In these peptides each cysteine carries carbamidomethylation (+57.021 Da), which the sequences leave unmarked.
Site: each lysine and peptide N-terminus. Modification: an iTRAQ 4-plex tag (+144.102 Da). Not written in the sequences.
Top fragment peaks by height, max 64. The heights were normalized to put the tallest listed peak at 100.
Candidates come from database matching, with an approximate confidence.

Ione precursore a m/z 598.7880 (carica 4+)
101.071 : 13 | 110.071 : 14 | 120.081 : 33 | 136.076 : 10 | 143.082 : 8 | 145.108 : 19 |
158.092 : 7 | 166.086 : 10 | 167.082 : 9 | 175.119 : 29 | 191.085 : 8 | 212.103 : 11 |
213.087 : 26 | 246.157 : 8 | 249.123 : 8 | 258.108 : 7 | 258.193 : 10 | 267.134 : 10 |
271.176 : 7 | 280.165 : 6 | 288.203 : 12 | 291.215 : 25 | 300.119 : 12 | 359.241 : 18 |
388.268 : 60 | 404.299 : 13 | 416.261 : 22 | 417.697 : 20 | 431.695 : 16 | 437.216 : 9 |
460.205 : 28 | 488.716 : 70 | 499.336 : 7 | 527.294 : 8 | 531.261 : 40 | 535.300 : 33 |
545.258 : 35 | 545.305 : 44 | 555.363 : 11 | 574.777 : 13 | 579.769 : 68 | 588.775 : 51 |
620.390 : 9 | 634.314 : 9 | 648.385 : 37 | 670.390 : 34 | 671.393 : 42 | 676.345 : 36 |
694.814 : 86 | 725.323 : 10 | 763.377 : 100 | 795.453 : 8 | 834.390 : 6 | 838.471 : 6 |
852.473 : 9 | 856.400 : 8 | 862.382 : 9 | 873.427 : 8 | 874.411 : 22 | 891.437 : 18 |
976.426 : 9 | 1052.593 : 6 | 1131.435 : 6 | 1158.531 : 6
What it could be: {"IFCCHGGLSPDLQSMEQIR": "99%"}
Modified residues: only the fixed ones
Chemical formula: C98[13C]3H162N29[15N]O31S3
Calculated monoisotopic mass: 2391.1255 Da
Precursor error: -1.1 ppm
Matched intensity: 63%
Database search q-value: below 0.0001
Observed mass: 2391.123 Da
Order not fixed by the main ion series: F2-C4, P10-D11
Peak annotations:
* 101.071 = Imm-Q
* 110.071 = Imm-H
* 120.081 = Imm-F
* 145.108 = intact tag
* 158.092 = y(1)-NH3
* 175.119 = y(1)
* 213.087 = PD internal
* 258.108 = EQ internal
* 258.193 = b(1)
* 271.176 = y(2)-NH3
* 288.203 = y(2)
* 300.119 = SPD internal
* 416.261 = y(3)
* 431.695 = b(5)++
* 437.216 = y(7)-H2O++
* 460.205 = b(6)++
* 488.716 = b(7)++
* 527.294 = y(4)-H2O
* 545.258 = b(8)++
* 545.305 = y(4)
* 579.769 = b(9)-H2O++
* 588.775 = b(9)++
* 676.345 = y(5)
* 694.814 = b(11)++
* 725.323 = b(4)
* 763.377 = y(6)
* 834.390 = a(5)
* 862.382 = b(5)
* 873.427 = y(7)-H2O
* 874.411 = y(7)-NH3
* 891.437 = y(7)
* 976.426 = b(7)
* 1158.531 = b(9)-H2O

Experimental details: The sample derives from Mus musculus. The sample: material: sperm; itraq mix: Cmtm4 knockout and wild type. Proteins were cut into peptides with trypsin. The spectra were recorded on Q Exactive.